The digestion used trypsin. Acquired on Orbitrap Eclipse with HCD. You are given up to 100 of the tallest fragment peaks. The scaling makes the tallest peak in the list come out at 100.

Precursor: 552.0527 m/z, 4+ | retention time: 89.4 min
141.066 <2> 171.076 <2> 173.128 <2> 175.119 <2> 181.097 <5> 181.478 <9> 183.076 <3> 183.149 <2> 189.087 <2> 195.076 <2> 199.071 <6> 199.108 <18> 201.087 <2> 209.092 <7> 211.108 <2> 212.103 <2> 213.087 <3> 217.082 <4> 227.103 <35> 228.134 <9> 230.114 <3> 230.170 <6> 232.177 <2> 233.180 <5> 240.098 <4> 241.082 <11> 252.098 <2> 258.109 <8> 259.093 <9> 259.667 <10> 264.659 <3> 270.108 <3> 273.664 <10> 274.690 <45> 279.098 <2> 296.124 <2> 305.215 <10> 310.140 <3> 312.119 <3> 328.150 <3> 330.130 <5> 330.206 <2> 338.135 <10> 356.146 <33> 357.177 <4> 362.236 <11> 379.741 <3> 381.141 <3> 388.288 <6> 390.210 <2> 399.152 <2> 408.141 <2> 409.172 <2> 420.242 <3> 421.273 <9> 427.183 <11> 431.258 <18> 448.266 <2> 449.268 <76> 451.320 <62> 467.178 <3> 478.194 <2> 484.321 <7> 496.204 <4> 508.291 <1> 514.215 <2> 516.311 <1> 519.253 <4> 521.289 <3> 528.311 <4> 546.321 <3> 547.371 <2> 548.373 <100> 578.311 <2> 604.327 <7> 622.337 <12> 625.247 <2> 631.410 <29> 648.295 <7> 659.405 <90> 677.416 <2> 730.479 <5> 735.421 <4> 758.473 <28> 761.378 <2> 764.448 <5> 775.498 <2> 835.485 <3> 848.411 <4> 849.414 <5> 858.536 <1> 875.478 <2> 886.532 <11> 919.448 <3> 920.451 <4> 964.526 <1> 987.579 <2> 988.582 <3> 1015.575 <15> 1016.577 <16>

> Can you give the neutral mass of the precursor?
2204.182 Da, the result of (m/z minus 1.00728) times 4.

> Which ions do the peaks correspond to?
451.32: y1, 548.37: y2, 274.69: y2++, 677.42: y3, 764.45: y4, 835.49: y5, 964.53: y6, 362.24: b1, 449.27: b2, 546.32: b3, 659.41: b4, 758.47: b5, 886.53: b6, 1015.58: b7, 330.21: y3-H2O++, 431.26: b2-H2O, 528.31: b3-H2O, 421.27: a2, 631.41: a4, 730.48: a5, 858.54: a6, 987.58: a7, 183.08: internal EA-H2O, 189.09: internal SE-CO, 199.07: internal SE-H2O, 199.11: internal EP-CO, 201.09: internal EA, 209.09: internal EP-H2O, 217.08: internal SE, 227.10: internal EP, 228.13: internal VQ, 230.11: internal QE-CO, 240.10: internal QE-H2O, 241.08: internal EE-H2O, 258.11: internal QE, 259.09: internal EE, 312.12: internal EEA-H2O, 330.13: internal EEA, 338.14: internal EPE-H2O, 356.15: internal EPE, 357.18: internal VQE, 427.18: internal PEEA, 514.22: internal PEEAS, 305.22: intact tag, 1016.58: b7 isotope

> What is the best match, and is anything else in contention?
[TMTpro]-GSPIVQEPEEASEPK[TMTpro] - confident, 99%
Probably co-isolated: [TMTpro]-DTTIASLEETNR (3+, m/z 551.96): 175.12: y1, 390.21: y3, 519.25: y4, 521.29: b2, 622.34: b3, 648.30: y5, 735.42: b4, 761.38: y6, 848.41: y7, 919.45: y8